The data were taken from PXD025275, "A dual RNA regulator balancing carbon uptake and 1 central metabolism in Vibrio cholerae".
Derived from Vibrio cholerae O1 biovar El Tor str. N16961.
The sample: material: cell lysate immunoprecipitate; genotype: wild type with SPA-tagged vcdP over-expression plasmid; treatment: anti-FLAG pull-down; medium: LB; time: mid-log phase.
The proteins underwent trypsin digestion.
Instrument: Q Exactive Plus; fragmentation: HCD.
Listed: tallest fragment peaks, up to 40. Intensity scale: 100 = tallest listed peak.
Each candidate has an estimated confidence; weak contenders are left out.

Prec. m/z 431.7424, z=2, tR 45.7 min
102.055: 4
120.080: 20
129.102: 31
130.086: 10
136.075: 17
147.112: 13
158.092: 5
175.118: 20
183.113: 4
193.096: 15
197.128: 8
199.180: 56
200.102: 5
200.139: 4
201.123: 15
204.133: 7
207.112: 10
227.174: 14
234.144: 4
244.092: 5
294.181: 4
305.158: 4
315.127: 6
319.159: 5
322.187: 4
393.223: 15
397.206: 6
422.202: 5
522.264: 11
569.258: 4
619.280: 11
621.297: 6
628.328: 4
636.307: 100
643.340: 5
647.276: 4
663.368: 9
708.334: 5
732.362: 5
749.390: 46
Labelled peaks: 175.118 (y1 +R), 322.187 (y2 +F), 393.223 (y3 +A), 522.264 (y4 +E), 636.307 (y5 +N), 749.390 (y6 +L), 227.174 (b2 +IL), 158.092 (y1-NH3), 305.158 (y2-NH3), 619.280 (y5-NH3), 732.362 (y6-NH3), 199.180 (a2), 244.092 (int NE), 315.127 (int NEA), 102.055 (imm E), 120.080 (imm F)
Candidate peptides:
1) ILNEAFR 99%
Mods: none
Molecular formula: C39H63N11O11
Error: -0.7 ppm
Matched intensity: 62%
Backbone bonds with an ion: 6 of 6
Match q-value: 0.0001
Source protein: Lytic murein transglycosylase, putative (VC_1956, Q9KQP2)
Measured neutral mass: 861.470 Da